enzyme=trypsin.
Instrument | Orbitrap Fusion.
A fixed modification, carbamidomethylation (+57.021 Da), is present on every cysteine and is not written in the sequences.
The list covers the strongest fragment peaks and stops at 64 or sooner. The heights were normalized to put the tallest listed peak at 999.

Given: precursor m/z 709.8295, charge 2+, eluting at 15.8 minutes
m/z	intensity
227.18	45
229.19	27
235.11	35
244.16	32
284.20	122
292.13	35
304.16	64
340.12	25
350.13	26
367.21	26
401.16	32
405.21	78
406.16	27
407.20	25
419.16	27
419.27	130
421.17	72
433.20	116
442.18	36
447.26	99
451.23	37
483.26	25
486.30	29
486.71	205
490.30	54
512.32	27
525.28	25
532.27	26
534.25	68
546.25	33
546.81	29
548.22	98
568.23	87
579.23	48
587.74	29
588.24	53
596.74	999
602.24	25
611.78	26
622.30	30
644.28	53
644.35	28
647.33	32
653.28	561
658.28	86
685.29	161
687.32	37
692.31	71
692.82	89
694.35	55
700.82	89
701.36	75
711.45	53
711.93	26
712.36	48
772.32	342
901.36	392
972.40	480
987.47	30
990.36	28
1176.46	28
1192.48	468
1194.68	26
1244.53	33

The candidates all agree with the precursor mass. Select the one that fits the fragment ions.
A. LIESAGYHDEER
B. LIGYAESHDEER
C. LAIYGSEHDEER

B = LIGYAESHDEER.

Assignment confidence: 99%
Marked peaks: 227.18 b2, 284.20 b3, 304.16 y2, 340.12 int SHD, 405.21 int IGYA, 419.27 a4, 421.17 int GYAE, 433.20 y3, 442.18 y7-H2O^2, 447.26 b4, 486.71 y8^2, 548.22 y4, 568.23 y9^2, 587.74 y10-H2O^2, 588.24 y10-NH3^2, 596.74 y10^2, 644.28 y11-H2O^2, 647.33 b6, 653.28 y11^2, 685.29 y5, 700.82 precursor-H2O^2, 772.32 y6, 901.36 y7, 972.40 y8, 1192.48 y10, 1244.53 b11